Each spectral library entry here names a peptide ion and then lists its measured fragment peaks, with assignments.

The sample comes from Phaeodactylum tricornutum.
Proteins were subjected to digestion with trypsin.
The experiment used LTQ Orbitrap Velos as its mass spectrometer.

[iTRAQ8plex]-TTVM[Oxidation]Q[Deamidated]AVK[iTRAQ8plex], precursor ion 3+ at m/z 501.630
161.110 / 100
451.315 / 98 y1
162.094 / 86
550.384 / 69 y2
606.374 / 66 b3
158.081 / 49
175.119 / 48
159.104 / 46
157.097 / 43
160.088 / 39
507.305 / 37 b2
171.149 / 35
277.085 / 34
473.764 / 31
753.408 / 28 b4
882.451 / 27 b5
474.513 / 27
621.421 / 27 y3
786.401 / 25
473.512 / 24
479.918 / 22
377.208 / 22
841.416 / 21
199.144 / 20
219.194 / 20
489.294 / 20 b2-H2O
750.462 / 19 y4
136.076 / 18
953.488 / 18 b6
406.257 / 17 b1
588.363 / 17 b3-H2O
201.183 / 16
102.055 / 15
803.424 / 15
492.776 / 15
305.209 / 15 tag ion
480.245 / 14
451.750 / 14
409.732 / 14
402.218 / 13
719.382 / 13
294.685 / 13
345.204 / 12
110.071 / 12
474.761 / 12
485.029 / 12
481.521 / 11
441.730 / 10
221.194 / 10
431.241 / 10
348.125 / 10
323.217 / 10
223.201 / 10
388.247 / 10
481.274 / 9
845.470 / 9
393.704 / 9
479.272 / 9
602.337 / 9
642.332 / 8
492.279 / 8
259.075 / 8
538.287 / 8
443.239 / 8
578.381 / 8 a3
254.151 / 8
359.197 / 8
470.258 / 8
445.244 / 8
203.184 / 7
249.089 / 7
147.109 / 7
303.690 / 7
770.395 / 7
368.202 / 7
153.108 / 7
143.101 / 7
450.317 / 7
484.781 / 7
322.235 / 7
205.190 / 7
165.118 / 6
469.249 / 6
141.101 / 6
562.351 / 6
112.087 / 6
509.749 / 6
480.519 / 6
395.736 / 6
139.087 / 6
685.354 / 6
470.009 / 6
176.113 / 6
480.770 / 6
449.743 / 6
601.342 / 5
145.103 / 5
236.146 / 5
743.406 / 5
351.695 / 5
Est. probability: 0.99

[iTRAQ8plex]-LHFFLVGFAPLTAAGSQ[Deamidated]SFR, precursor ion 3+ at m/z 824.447
1135.573 / 100 y11
425.249 / 91 b4 2+
481.791 / 69 b5 2+
559.836 / 67 b7 2+
351.715 / 64 b3 2+
925.438 / 50 y9
753.353 / 28 y7
682.315 / 26 y6
183.150 / 25 internal-PL-CO
555.354 / 24 b2
1343.760 / 24
849.490 / 23 b4
467.793 / 22
1336.771 / 22 b9
411.251 / 21
962.577 / 20 b5
1118.676 / 20 b7
278.181 / 20 b2 2+
1410.699 / 19 y14
702.419 / 16 b3
531.327 / 15 b6 2+
211.144 / 15 internal-PL
1206.608 / 15 y12
1061.637 / 14 b6
619.372 / 14
418.294 / 14 b1
1038.516 / 14 y10
1265.732 / 13 b8
452.281 / 12
668.887 / 11 b9 2+
517.328 / 10
1196.697 / 10
633.366 / 10 b8 2+
312.192 / 10 internal-PLT
1342.762 / 9
568.294 / 9 y11 2+
294.182 / 8 internal-PLT-H2O
1237.723 / 8
175.119 / 8 y1
409.221 / 8 y3
1083.611 / 7
1195.696 / 7
1082.610 / 5
110.071 / 4 H immonium
934.579 / 4 a5
1429.797 / 4
559.284 / 4 y11-H2O 2+
1208.655 / 4
1353.671 / 4 y13
426.246 / 4
1510.779 / 4 y15 isotope
1197.684 / 4
1117.579 / 4
219.195 / 4
565.355 / 4
1238.752 / 3
981.570 / 3
674.424 / 3 a3
684.294 / 3
383.224 / 3
481.284 / 3
527.362 / 3 a2
1509.775 / 3 y15
1341.768 / 3
1239.720 / 3
365.218 / 3
815.448 / 3
282.183 / 3 internal-APL
478.830 / 2
603.805 / 2 y12 2+
620.362 / 2
975.153 / 2
1974.470 / 2
813.779 / 2
351.218 / 2
899.672 / 2
1486.634 / 2
136.310 / 2
305.163 / 2 y2-NH3
320.120 / 2
199.329 / 2
295.141 / 2 internal-FF
256.062 / 2
1462.285 / 2
258.691 / 2
361.694 / 2
183.765 / 2
Est. probability: 0.95